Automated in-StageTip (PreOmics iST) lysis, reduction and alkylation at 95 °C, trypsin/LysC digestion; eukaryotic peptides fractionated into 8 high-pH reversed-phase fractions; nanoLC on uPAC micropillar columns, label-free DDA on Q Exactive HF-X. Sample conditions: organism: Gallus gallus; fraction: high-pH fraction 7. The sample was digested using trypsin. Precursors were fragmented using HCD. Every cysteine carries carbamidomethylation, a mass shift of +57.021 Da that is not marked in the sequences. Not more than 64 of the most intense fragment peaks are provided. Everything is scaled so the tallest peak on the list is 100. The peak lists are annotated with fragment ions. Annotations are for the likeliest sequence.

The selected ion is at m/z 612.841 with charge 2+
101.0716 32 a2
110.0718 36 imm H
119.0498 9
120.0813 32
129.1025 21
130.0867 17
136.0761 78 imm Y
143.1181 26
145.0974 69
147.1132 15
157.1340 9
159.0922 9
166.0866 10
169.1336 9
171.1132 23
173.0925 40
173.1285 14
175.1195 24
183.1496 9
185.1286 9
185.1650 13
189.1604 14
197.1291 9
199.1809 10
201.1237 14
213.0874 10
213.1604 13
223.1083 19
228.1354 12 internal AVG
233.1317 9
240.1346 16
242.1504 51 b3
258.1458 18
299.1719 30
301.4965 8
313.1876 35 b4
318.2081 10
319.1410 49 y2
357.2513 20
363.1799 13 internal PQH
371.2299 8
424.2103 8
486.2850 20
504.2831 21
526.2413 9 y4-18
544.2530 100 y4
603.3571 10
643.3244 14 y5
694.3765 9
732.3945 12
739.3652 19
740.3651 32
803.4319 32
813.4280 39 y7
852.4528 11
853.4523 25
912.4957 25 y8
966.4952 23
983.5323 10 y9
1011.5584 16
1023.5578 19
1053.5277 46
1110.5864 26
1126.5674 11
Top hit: GAIAVGLVPQHY, 99%
Mods: none
Formula: C57H89N15O15
Matched intensity: 36%
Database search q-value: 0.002
Protein: SPRY domain containing 3 (SPRYD3, A0A8V0ZYR3)
Location: 142-153
Species: Gallus gallus
Precursor neutral mass: 1223.667 Da
Cleavage: one end was not made by the enzyme